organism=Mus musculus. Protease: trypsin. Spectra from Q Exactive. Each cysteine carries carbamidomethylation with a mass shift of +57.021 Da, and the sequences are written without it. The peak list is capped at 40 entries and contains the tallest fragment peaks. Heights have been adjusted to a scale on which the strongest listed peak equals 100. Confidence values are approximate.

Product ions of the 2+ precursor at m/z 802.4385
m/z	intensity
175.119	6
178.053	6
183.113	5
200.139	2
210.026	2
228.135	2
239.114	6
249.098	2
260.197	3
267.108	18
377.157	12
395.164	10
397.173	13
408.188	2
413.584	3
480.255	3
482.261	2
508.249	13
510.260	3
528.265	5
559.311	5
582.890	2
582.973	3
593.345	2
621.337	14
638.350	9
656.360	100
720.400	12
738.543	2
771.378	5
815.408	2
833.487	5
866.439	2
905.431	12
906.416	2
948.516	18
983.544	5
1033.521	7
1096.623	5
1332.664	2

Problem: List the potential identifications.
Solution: HEQILVLDPPSDLK
Assignment confidence: firm

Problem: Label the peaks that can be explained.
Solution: 239.114 is a2, 249.098 is b2-H2O, 260.197 is y2, 267.108 is b2, 377.157 is b3-H2O, 395.164 is b3, 397.173 is int DPPS, 480.255 is a4, 508.249 is b4, 559.311 is y5, 621.337 is b5, 638.350 is y6-H2O, 656.360 is y6, 720.400 is b6, 771.378 is y7, 833.487 is b7, 948.516 is b8, 983.544 is y9, 1096.623 is y10

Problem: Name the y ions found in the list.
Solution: y2, y5, y6, y7, y9 and y10.

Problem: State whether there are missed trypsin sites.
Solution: Missed cleavages: none.

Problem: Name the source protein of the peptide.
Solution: Vesicle-associated membrane protein-associated protein A (Vapa, Q9WV55), residues 11 to 24.

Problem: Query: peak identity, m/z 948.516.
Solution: What appears at m/z 948.516 is b8, namely the first 8 residues (HEQILVLD), charge 1+.